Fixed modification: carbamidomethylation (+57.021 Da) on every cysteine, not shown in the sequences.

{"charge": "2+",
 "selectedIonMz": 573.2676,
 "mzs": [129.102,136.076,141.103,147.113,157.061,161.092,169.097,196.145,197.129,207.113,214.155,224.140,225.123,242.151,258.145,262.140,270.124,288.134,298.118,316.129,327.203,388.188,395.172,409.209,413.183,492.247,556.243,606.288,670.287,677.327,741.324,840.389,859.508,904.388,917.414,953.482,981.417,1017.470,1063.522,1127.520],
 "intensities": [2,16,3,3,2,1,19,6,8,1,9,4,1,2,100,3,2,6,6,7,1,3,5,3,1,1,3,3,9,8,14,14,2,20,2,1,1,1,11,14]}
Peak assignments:
mz,ion
147.11,y1 +K
262.14,y2 +D
409.21,y3 +F
556.24,y4 +M(ox)
670.29,y5 +N
741.32,y6 +A
904.39,y7 +Y
1017.47,y8 +L
242.15,b2 +QL
129.10,y1-H2O
492.25,y4-CH4SO
606.29,y5-CH4SO
677.33,y6-CH4SO
840.39,y7-CH4SO
224.14,b2-H2O
225.12,b2-NH3
388.19,b3-NH3
981.42,b8-H2O
214.16,a2
136.08,immonium Y
Proposed peptides:
1) QLYANM(ox)FDK (secure)
Precursor mass error: -1.4 ppm; Explained intensity: 38%; Bond coverage: 8 of 8; Species: Trichoplusia ni; Neutral mass: 1144.521 Da; Stretches of unproven order: none

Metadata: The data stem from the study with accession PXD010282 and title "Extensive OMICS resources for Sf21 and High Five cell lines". Species in the dataset: Spodoptera frugiperda and Trichoplusia ni. Recorded for this sample: strain: High Five; material: cells; extract: tryptic peptides, high pH reversed-phase prefractionated; method: MaxQuant Andromeda peak list, HCD FTMS. Proteins were subjected to digestion with trypsin. Multiply charged fragments may be listed at their singly charged m/z, since the data were charge-deconvoluted.